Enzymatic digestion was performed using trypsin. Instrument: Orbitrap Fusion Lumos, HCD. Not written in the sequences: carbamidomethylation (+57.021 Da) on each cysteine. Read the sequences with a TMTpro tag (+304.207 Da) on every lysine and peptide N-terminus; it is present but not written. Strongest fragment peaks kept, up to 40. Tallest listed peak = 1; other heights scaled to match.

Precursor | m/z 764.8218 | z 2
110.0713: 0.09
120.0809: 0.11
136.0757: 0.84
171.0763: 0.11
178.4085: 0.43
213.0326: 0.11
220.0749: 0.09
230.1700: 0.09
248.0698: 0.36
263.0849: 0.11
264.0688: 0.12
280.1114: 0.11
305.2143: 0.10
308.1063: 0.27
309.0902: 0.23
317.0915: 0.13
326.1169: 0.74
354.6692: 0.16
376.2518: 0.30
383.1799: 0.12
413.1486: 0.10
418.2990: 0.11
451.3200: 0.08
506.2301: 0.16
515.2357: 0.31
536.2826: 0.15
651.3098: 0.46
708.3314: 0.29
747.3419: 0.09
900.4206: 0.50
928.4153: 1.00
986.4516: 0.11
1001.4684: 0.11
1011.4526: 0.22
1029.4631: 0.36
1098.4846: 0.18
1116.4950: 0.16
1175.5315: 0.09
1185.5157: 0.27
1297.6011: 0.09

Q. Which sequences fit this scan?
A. ACDGGYTSSCF
Posterior probability: 0.99

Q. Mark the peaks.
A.
y2 326.12
y3 413.15
b1 376.25
b2 536.28
b3 651.31
b4 708.33
b6 928.42
b7 1029.46
b8 1116.50
y2-H2O 308.11
b5-H2O 747.34
b7-H2O 1011.45
b8-H2O 1098.48
b9-H2O 1185.52
a6 900.42
a7 1001.47
int SC-CO 220.07
int SC 248.07
immonium F 120.08
immonium Y 136.08
intact tag 305.21